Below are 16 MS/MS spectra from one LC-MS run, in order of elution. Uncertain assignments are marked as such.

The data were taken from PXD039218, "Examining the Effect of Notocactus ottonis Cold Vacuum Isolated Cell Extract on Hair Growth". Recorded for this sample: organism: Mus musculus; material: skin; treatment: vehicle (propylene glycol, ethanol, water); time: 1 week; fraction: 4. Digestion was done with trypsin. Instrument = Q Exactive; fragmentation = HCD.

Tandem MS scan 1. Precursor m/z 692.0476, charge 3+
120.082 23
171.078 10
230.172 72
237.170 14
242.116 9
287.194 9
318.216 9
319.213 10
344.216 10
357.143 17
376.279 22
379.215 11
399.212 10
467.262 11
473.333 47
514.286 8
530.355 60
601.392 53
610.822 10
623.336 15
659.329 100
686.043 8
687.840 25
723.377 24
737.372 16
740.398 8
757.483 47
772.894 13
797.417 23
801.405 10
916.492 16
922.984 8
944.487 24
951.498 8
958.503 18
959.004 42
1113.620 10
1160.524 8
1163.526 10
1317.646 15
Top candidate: [TMT6plex]-GGP[Oxidation]GSRGFP[Oxidation]GADGVAGPK[TMT6plex], 75%
Ion assignments:
120.082 23 imm(F)
171.078 10 internal GP[Oxidation]
230.172 72 cleaved tag
237.170 14 y2++
242.116 9 internal P[Oxidation]GA
287.194 9 b1
318.216 9 ?
319.213 10 ?
344.216 10 b2
357.143 17 internal P[Oxidation]GAD
376.279 22 y1
379.215 11 b6++
399.212 10 b7-NH3++
467.262 11 ?
473.333 47 y2
514.286 8 b4
530.355 60 y3
601.392 53 y4
610.822 10 ?
623.336 15 ?
659.329 100 b12++
686.043 8 prec-H2O+++
687.840 25 b13++
723.377 24 ?
737.372 16 b14++
740.398 8 b6-NH3
757.483 47 y6
772.894 13 b15++
797.417 23 b7-NH3
801.405 10 b16++
916.492 16 ?
922.984 8 ?
944.487 24 b8-NH3
951.498 8 ?
958.503 18 ?
959.004 42 ?
1113.620 10 y10
1160.524 8 ?
1163.526 10 ?
1317.646 15 b12

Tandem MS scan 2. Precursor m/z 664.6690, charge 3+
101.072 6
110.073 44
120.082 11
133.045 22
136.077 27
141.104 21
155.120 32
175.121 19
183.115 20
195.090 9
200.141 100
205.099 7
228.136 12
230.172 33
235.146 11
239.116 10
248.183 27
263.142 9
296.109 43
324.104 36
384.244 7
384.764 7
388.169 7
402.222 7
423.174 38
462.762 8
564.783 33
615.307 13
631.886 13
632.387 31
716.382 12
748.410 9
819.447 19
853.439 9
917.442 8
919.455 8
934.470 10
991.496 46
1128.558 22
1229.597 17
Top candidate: NIC[Carbamidomethyl]YVITHGDAK[TMT6plex]DQE, 99%
Monoisotopic mass: 1990.9621 Da
Matched intensity: 71%
Ion assignments:
101.072 6 imm(Q)
110.073 44 imm(H)
120.082 11 ?
133.045 22 imm(C(cam))
136.077 27 imm(Y)
141.104 21 ?
155.120 32 ?
175.121 19 ?
183.115 20 ?
195.090 9 internal HG
200.141 100 a2
205.099 7 ?
228.136 12 b2
230.172 33 cleaved tag
235.146 11 internal YV-CO
239.116 10 internal TH
248.183 27 ?
263.142 9 internal YV
296.109 43 internal C[Carbamidomethyl]Y-CO
324.104 36 internal C[Carbamidomethyl]Y
384.244 7 ?
384.764 7 ?
388.169 7 b3
402.222 7 ?
423.174 38 internal C[Carbamidomethyl]YV
462.762 8 ?
564.783 33 y8++
615.307 13 y9++
631.886 13 ?
632.387 31 ?
716.382 12 ?
748.410 9 y4
819.447 19 y5
853.439 9 ?
917.442 8 y6-NH3
919.455 8 ?
934.470 10 y6
991.496 46 y7
1128.558 22 y8
1229.597 17 y9

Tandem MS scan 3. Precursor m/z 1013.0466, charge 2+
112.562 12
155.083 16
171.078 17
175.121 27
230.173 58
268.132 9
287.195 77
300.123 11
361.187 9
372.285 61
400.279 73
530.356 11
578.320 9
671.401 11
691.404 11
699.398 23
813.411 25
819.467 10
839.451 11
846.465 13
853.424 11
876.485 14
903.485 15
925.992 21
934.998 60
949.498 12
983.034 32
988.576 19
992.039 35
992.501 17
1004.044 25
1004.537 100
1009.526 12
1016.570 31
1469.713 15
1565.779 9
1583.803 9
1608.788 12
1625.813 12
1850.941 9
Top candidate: [TMT6plex]-GLP[Oxidation]GEFGLP[Oxidation]GPAGPRGER, 70%
Ion assignments:
112.562 12 ?
155.083 16 internal GP
171.078 17 internal P[Oxidation]G
175.121 27 y1
230.173 58 cleaved tag
268.132 9 internal P[Oxidation]GP
287.195 77 b1
300.123 11 internal P[Oxidation]GE
361.187 9 y3
372.285 61 a2
400.279 73 b2
530.356 11 ?
578.320 9 ?
671.401 11 a5
691.404 11 ?
699.398 23 b5
813.411 25 y16++
819.467 10 ?
839.451 11 y8
846.465 13 b6
853.424 11 ?
876.485 14 ?
903.485 15 b7
925.992 21 b17++
934.998 60 ?
949.498 12 ?
983.034 32 ?
988.576 19 a8
992.039 35 ?
992.501 17 y10-NH3
1004.044 25 prec-H2O++
1004.537 100 prec-NH3++
1009.526 12 y10
1016.570 31 b8
1469.713 15 ?
1565.779 9 ?
1583.803 9 ?
1608.788 12 y16-NH3
1625.813 12 y16
1850.941 9 ?

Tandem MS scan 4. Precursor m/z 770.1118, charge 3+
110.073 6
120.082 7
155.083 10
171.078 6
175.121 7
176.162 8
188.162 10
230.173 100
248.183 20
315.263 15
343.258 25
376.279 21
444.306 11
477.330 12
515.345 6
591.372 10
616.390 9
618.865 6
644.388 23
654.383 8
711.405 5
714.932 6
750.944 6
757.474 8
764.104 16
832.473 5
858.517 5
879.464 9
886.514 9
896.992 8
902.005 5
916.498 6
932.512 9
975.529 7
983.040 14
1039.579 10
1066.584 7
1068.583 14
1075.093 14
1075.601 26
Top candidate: [TMT6plex]-LTAEIENAK[TMT6plex]C[Carbamidomethyl]QNTK[TMT6plex] picked at isotope +1, 99%
Monoisotopic mass: 2306.2873 Da
Matched intensity: 67%
Ion assignments:
110.073 6 ?
120.082 7 ?
155.083 10 ?
171.078 6 ?
175.121 7 ?
176.162 8 ?
188.162 10 ?
230.173 100 cleaved tag
248.183 20 ?
315.263 15 a1
343.258 25 b1
376.279 21 y1
444.306 11 b2
477.330 12 y2
515.345 6 b3
591.372 10 y3
616.390 9 a4
618.865 6 y6++
644.388 23 b4
654.383 8 y7++
711.405 5 y8++
714.932 6 b9++
750.944 6 ?
757.474 8 b5
764.104 16 prec-NH3+++
832.473 5 y10++
858.517 5 a6
879.464 9 y5
886.514 9 b6
896.992 8 y11++
902.005 5 ?
916.498 6 ?
932.512 9 y12++
975.529 7 ?
983.040 14 y13++
1039.579 10 ?
1066.584 7 ?
1068.583 14 ?
1075.093 14 ?
1075.601 26 ?

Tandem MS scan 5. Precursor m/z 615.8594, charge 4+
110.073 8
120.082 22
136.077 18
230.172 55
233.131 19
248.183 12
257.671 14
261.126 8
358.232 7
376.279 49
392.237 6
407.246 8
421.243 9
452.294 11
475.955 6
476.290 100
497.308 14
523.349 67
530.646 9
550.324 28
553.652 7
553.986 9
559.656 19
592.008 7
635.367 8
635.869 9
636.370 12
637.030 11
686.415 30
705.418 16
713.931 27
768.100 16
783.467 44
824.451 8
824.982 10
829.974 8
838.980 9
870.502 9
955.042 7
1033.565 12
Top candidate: [TMT6plex]-QRPTEIK[TMT6plex]DYSPYFK[TMT6plex] picked at isotope +1, 99%
Monoisotopic mass: 2458.3829 Da
Matched intensity: 78%
Ion assignments:
110.073 8 ?
120.082 22 imm(F)
136.077 18 imm(Y)
230.172 55 cleaved tag
233.131 19 internal PY-CO
248.183 12 ?
257.671 14 b2++
261.126 8 internal PY
358.232 7 b1
376.279 49 y1
392.237 6 y4++
407.246 8 ?
421.243 9 b5++
452.294 11 ?
475.955 6 ?
476.290 100 b8+++
497.308 14 b2-NH3
523.349 67 y2
530.646 9 b9+++
550.324 28 ?
553.652 7 ?
553.986 9 ?
559.656 19 b10+++
592.008 7 b11+++
635.367 8 ?
635.869 9 ?
636.370 12 ?
637.030 11 ?
686.415 30 y3
705.418 16 b8-NH3++
713.931 27 b8++
768.100 16 ?
783.467 44 y4
824.451 8 b5-NH3
824.982 10 ?
829.974 8 b10-H2O++
838.980 9 b10++
870.502 9 y5
955.042 7 ?
1033.565 12 y6

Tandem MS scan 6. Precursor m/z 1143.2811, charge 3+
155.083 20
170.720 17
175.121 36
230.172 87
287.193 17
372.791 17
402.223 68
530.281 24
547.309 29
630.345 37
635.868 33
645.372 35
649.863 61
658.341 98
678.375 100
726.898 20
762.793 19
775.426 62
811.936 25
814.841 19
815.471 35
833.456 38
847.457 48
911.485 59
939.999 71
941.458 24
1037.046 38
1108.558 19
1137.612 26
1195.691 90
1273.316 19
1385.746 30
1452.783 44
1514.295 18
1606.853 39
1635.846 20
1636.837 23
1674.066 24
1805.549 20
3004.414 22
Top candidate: [TMT6plex]-GDAGQPGEK[TMT6plex]GPP[Oxidation]GAQGPP[Oxidation]GSP[Oxidation]GPLGIAGLTGAR, 65%
Ion assignments:
155.083 20 internal PG
170.720 17 ?
175.121 36 y1
230.172 87 cleaved tag
287.193 17 b1
372.791 17 ?
402.223 68 b2
530.281 24 b4
547.309 29 ?
630.345 37 a5
635.868 33 ?
645.372 35 y7
649.863 61 b9++
658.341 98 b5
678.375 100 b10++
726.898 20 b11++
762.793 19 ?
775.426 62 y17++
811.936 25 b13++
814.841 19 ?
815.471 35 y9
833.456 38 ?
847.457 48 b14++
911.485 59 b15++
939.999 71 b16++
941.458 24 b8
1037.046 38 y23++
1108.558 19 b20-NH3++
1137.612 26 prec-NH3+++
1195.691 90 y13
1273.316 19 ?
1385.746 30 y28++
1452.783 44 b11
1514.295 18 ?
1606.853 39 y18
1635.846 20 ?
1636.837 23 ?
1674.066 24 ?
1805.549 20 ?
3004.414 22 ?

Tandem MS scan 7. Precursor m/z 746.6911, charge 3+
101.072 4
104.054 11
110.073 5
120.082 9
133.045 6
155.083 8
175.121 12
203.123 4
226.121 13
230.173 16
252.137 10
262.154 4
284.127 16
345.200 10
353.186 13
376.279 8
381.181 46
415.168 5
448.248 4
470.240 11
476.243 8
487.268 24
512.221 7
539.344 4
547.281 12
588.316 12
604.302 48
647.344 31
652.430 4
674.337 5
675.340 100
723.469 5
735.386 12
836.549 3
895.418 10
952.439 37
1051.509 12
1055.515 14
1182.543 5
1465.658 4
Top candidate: [TMT6plex]-DMAGAPPGEMVGC[Carbamidomethyl]FTPQSR picked at isotope +1, 99%
Monoisotopic mass: 2236.0278 Da
Matched intensity: 90%
Ion assignments:
101.072 4 imm(Q)
104.054 11 imm(M)
110.073 5 ?
120.082 9 imm(F)
133.045 6 imm(C(cam))
155.083 8 internal PG
175.121 12 y1
203.123 4 ?
226.121 13 internal PQ
230.173 16 cleaved tag
252.137 10 internal PPG
262.154 4 y2
284.127 16 internal PGE
345.200 10 b1
353.186 13 ?
376.279 8 ?
381.181 46 internal PPGE
415.168 5 internal PGEM
448.248 4 a2
470.240 11 y4-NH3
476.243 8 b2
487.268 24 y4
512.221 7 internal PPGEM
539.344 4 ?
547.281 12 b3
588.316 12 y5
604.302 48 b4
647.344 31 a5
652.430 4 ?
674.337 5 ?
675.340 100 b5
723.469 5 ?
735.386 12 y6
836.549 3 ?
895.418 10 y7
952.439 37 y8
1051.509 12 y9
1055.515 14 b9
1182.543 5 y10
1465.658 4 ?

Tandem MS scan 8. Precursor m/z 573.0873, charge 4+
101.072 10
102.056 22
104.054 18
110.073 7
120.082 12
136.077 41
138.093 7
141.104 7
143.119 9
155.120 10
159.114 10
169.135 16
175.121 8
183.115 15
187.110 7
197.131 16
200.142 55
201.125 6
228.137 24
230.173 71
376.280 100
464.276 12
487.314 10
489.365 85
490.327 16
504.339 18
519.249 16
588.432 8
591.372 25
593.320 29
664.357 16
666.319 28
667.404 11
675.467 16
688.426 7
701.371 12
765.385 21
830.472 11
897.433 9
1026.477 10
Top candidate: NLSDVATK[TMT6plex]QEGLESVLK[TMT6plex], 90%
Monoisotopic mass: 2288.2993 Da
Matched intensity: 47%
Ion assignments:
101.072 10 imm(Q)
102.056 22 imm(E)
104.054 18 ?
110.073 7 ?
120.082 12 ?
136.077 41 ?
138.093 7 ?
141.104 7 ?
143.119 9 ?
155.120 10 ?
159.114 10 ?
169.135 16 ?
175.121 8 ?
183.115 15 ?
187.110 7 ?
197.131 16 ?
200.142 55 a2
201.125 6 ?
228.137 24 b2
230.173 71 cleaved tag
376.280 100 y1
464.276 12 ?
487.314 10 ?
489.365 85 y2
490.327 16 ?
504.339 18 ?
519.249 16 ?
588.432 8 y3
591.372 25 ?
593.320 29 ?
664.357 16 ?
666.319 28 ?
667.404 11 ?
675.467 16 y4
688.426 7 ?
701.371 12 ?
765.385 21 ?
830.472 11 ?
897.433 9 ?
1026.477 10 ?

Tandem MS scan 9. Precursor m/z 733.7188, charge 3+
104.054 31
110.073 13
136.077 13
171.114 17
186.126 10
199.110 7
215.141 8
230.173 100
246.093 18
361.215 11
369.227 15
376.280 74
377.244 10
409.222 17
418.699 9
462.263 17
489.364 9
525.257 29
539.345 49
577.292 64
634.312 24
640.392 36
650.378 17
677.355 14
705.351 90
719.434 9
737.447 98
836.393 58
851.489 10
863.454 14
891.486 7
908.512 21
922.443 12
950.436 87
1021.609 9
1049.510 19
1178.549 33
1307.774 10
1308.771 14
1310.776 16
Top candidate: [TMT6plex]-MTN[Deamidated]GAMNVEIGNPTYK[TMT6plex], 99%
Monoisotopic mass: 2198.1117 Da
Matched intensity: 84%
Ion assignments:
104.054 31 imm(M)
110.073 13 ?
136.077 13 imm(Y)
171.114 17 internal IG
186.126 10 ?
199.110 7 internal PT
215.141 8 ?
230.173 100 cleaved tag
246.093 18 internal MN
361.215 11 b1
369.227 15 y4++
376.280 74 y1
377.244 10 ?
409.222 17 ?
418.699 9 ?
462.263 17 b2
489.364 9 ?
525.257 29 ?
539.345 49 y2
577.292 64 b3
634.312 24 b4
640.392 36 y3
650.378 17 ?
677.355 14 a5
705.351 90 b5
719.434 9 y4-H2O
737.447 98 y4
836.393 58 b6
851.489 10 y5
863.454 14 ?
891.486 7 y6-NH3
908.512 21 y6
922.443 12 a7
950.436 87 b7
1021.609 9 ?
1049.510 19 b8
1178.549 33 b9
1307.774 10 ?
1308.771 14 ?
1310.776 16 ?

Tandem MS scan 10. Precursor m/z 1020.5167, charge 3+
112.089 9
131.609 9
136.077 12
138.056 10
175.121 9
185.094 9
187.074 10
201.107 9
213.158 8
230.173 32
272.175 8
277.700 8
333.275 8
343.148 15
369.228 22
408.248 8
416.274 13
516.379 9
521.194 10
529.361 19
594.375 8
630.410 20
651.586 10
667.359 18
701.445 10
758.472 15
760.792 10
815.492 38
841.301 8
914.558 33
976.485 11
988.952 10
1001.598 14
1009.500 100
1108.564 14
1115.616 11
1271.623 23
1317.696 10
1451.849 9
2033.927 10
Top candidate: [TMT6plex]-SVLTAGGVSGEELDENYVPMNPNSPPR picked at isotope +1, 95%
Monoisotopic mass: 3057.4916 Da
Matched intensity: 72%
Ion assignments:
112.089 9 imm(R-NH3)
131.609 9 ?
136.077 12 imm(Y)
138.056 10 ?
175.121 9 y1
185.094 9 internal SP
187.074 10 internal GE
201.107 9 ?
213.158 8 ?
230.173 32 cleaved tag
272.175 8 y2
277.700 8 ?
333.275 8 ?
343.148 15 internal PMN
369.228 22 y3
408.248 8 ?
416.274 13 b2
516.379 9 ?
521.194 10 ?
529.361 19 b3
594.375 8 ?
630.410 20 b4
651.586 10 ?
667.359 18 y6
701.445 10 b5
758.472 15 b6
760.792 10 ?
815.492 38 b7
841.301 8 ?
914.558 33 b8
976.485 11 ?
988.952 10 ?
1001.598 14 b9
1009.500 100 y9
1108.564 14 y10
1115.616 11 ?
1271.623 23 y11
1317.696 10 ?
1451.849 9 ?
2033.927 10 ?

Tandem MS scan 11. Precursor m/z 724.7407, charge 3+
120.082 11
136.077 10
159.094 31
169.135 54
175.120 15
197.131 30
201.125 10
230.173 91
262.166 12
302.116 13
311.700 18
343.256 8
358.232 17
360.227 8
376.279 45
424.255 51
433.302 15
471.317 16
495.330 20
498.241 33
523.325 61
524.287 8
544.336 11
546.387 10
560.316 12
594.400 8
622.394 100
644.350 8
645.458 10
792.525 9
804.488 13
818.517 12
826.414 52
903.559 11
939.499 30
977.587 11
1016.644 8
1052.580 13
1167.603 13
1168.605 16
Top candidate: [TMT6plex]-GHVVPVWDILTSNYVSR picked at isotope +1, 99%
Monoisotopic mass: 2170.1738 Da
Matched intensity: 77%
Ion assignments:
120.082 11 ?
136.077 10 imm(Y)
159.094 31 imm(W)
169.135 54 internal VP-CO
175.120 15 y1
197.131 30 internal VP
201.125 10 ?
230.173 91 cleaved tag
262.166 12 b3++
302.116 13 internal WD
311.700 18 b4++
343.256 8 ?
358.232 17 ?
360.227 8 b5++
376.279 45 ?
424.255 51 b2
433.302 15 ?
471.317 16 ?
495.330 20 a3
498.241 33 internal PVWD
523.325 61 b3
524.287 8 y4
544.336 11 ?
546.387 10 ?
560.316 12 b8++
594.400 8 a4
622.394 100 b4
644.350 8 ?
645.458 10 ?
792.525 9 ?
804.488 13 ?
818.517 12 b6
826.414 52 y7
903.559 11 ?
939.499 30 y8
977.587 11 ?
1016.644 8 ?
1052.580 13 y9
1167.603 13 y10
1168.605 16 y10 isotope

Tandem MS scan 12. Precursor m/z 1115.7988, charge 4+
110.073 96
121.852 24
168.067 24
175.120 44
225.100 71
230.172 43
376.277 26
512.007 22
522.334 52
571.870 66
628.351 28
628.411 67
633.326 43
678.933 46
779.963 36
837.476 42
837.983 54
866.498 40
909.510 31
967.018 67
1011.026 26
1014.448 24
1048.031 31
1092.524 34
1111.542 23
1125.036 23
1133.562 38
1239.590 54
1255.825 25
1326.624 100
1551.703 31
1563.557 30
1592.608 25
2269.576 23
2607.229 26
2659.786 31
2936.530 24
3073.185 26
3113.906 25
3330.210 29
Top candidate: [TMT6plex]-EVVK[TMT6plex]EVITSDDGSDC[Carbamidomethyl]GDATELDISHSFSGSLDELSER picked at isotope +3, 90%
Monoisotopic mass: 4456.1117 Da
Matched intensity: 62%
Ion assignments:
110.073 96 imm(H)
121.852 24 ?
168.067 24 ?
175.120 44 y1
225.100 71 internal SH
230.172 43 cleaved tag
376.277 26 ?
512.007 22 ?
522.334 52 b5++
571.870 66 b6++
628.351 28 ?
628.411 67 b7++
633.326 43 y5
678.933 46 b8++
779.963 36 b10++
837.476 42 b11++
837.983 54 b11++ isotope
866.498 40 ?
909.510 31 b13++
967.018 67 b14++
1011.026 26 ?
1014.448 24 ?
1048.031 31 ?
1092.524 34 y10
1111.542 23 ?
1125.036 23 ?
1133.562 38 ?
1239.590 54 y11
1255.825 25 b7
1326.624 100 y12
1551.703 31 ?
1563.557 30 ?
1592.608 25 ?
2269.576 23 ?
2607.229 26 ?
2659.786 31 ?
2936.530 24 ?
3073.185 26 ?
3113.906 25 ?
3330.210 29 ?

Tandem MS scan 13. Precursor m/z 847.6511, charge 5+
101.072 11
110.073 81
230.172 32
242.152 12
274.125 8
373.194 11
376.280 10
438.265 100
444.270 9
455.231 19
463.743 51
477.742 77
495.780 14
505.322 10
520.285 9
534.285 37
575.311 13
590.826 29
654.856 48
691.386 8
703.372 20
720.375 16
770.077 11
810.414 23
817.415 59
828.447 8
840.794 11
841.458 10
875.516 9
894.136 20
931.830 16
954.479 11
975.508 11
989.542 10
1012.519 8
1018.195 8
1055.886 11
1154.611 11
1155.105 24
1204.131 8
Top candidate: [TMT6plex]-DVMQNHLLQMLC[Carbamidomethyl]LVAMEK[TMT6plex]PATTGSDDVRDEK[TMT6plex] picked at isotope +2, 99%
Monoisotopic mass: 4231.1718 Da
Matched intensity: 86%
Ion assignments:
101.072 11 imm(Q)
110.073 81 imm(H)
230.172 32 cleaved tag
242.152 12 internal LQ
274.125 8 internal LC[Carbamidomethyl]
373.194 11 internal LQM
376.280 10 y1
438.265 100 y5++
444.270 9 b2
455.231 19 ?
463.743 51 ?
477.742 77 b6++
495.780 14 y6++
505.322 10 y2
520.285 9 ?
534.285 37 b7++
575.311 13 b3
590.826 29 b8++
654.856 48 b9++
691.386 8 ?
703.372 20 b4
720.375 16 b10++
770.077 11 y17+++
810.414 23 y13++
817.415 59 b5
828.447 8 ?
840.794 11 y19+++
841.458 10 ?
875.516 9 y5
894.136 20 y20+++
931.830 16 y21+++
954.479 11 b6
975.508 11 y22+++
989.542 10 ?
1012.519 8 ?
1018.195 8 y23+++
1055.886 11 y24+++
1154.611 11 y17++
1155.105 24 y17++ isotope
1204.131 8 y18++

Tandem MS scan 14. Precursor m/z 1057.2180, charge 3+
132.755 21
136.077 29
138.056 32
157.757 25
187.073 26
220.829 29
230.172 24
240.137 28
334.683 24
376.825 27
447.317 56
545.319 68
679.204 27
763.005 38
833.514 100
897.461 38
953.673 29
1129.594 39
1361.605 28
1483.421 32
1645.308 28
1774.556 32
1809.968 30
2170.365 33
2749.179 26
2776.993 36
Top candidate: [TMT6plex]-SLDPDASLTSFDEVDSGEQLPAAFAK[TMT6plex] picked at isotope +1, 60%
Ion assignments:
132.755 21 ?
136.077 29 ?
138.056 32 ?
157.757 25 ?
187.073 26 ?
220.829 29 ?
230.172 24 cleaved tag
240.137 28 ?
334.683 24 ?
376.825 27 ?
447.317 56 y2
545.319 68 b3
679.204 27 ?
763.005 38 ?
833.514 100 y6
897.461 38 b7-H2O
953.673 29 ?
1129.594 39 b9
1361.605 28 ?
1483.421 32 ?
1645.308 28 ?
1774.556 32 ?
1809.968 30 ?
2170.365 33 ?
2749.179 26 ?
2776.993 36 ?

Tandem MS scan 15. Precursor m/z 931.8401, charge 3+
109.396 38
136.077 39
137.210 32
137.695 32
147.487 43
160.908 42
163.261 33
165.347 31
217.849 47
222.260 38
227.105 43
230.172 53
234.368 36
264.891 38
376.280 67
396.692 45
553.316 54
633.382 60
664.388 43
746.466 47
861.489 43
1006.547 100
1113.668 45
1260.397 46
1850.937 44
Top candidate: [TMT6plex]-LASYLDNVQALQEAN[Deamidated]ADLEQK[TMT6plex] picked at isotope +1, 35%; alternatively [TMT6plex]-LASYLDNVQALQ[Deamidated]EANADLEQK[TMT6plex] picked at isotope +1, 30%; alternatively [TMT6plex]-LASYLDNVQ[Deamidated]ALQEANADLEQK[TMT6plex] picked at isotope +1, 10%; alternatively [TMT6plex]-LASYLDNVQALQEANADLEQK[TMT6plex] picked at isotope +2, 10%
Deamidation and a 13C precursor both add about 1 Da.
Ion assignments under the best match:
109.396 38 ?
136.077 39 imm(Y)
137.210 32 ?
137.695 32 ?
147.487 43 ?
160.908 42 ?
163.261 33 ?
165.347 31 ?
217.849 47 ?
222.260 38 ?
227.105 43 ?
230.172 53 cleaved tag
234.368 36 ?
264.891 38 ?
376.280 67 y1
396.692 45 ?
553.316 54 ?
633.382 60 y3
664.388 43 b4
746.466 47 y4
861.489 43 y5
1006.547 100 b7
1113.668 45 ?
1260.397 46 ?
1850.937 44 ?

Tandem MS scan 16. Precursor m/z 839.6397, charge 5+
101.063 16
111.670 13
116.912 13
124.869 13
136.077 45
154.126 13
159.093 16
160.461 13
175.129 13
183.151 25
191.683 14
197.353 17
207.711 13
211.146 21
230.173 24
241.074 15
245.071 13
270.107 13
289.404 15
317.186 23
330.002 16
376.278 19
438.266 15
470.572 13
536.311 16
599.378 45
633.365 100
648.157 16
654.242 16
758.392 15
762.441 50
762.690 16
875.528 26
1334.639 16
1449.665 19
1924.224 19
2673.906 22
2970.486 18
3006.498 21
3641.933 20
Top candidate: [TMT6plex]-GALQYLVPILTQTLTK[TMT6plex]QDENDDDDDWNPC[Carbamidomethyl]K[TMT6plex] picked at isotope +1, 40%; alternatively [TMT6plex]-GALQYLVPILTQTLTK[TMT6plex]QDENDDDDDWN[Deamidated]PC[Carbamidomethyl]K[TMT6plex], 10%; alternatively [TMT6plex]-GALQYLVPILTQTLTK[TMT6plex]QDEN[Deamidated]DDDDDWNPC[Carbamidomethyl]K[TMT6plex], 10%
Deamidation and a 13C precursor both add about 1 Da.
Ion assignments under the best match:
101.063 16 ?
111.670 13 ?
116.912 13 ?
124.869 13 ?
136.077 45 imm(Y)
154.126 13 ?
159.093 16 imm(W)
160.461 13 ?
175.129 13 ?
183.151 25 internal PI-CO
191.683 14 ?
197.353 17 ?
207.711 13 ?
211.146 21 internal PI
230.173 24 cleaved tag
241.074 15 ?
245.071 13 ?
270.107 13 ?
289.404 15 ?
317.186 23 y3++
330.002 16 ?
376.278 19 y1
438.266 15 ?
470.572 13 ?
536.311 16 y2
599.378 45 b4
633.365 100 y3
648.157 16 ?
654.242 16 ?
758.392 15 ?
762.441 50 b5
762.690 16 ?
875.528 26 b6
1334.639 16 ?
1449.665 19 ?
1924.224 19 ?
2673.906 22 ?
2970.486 18 ?
3006.498 21 ?
3641.933 20 ?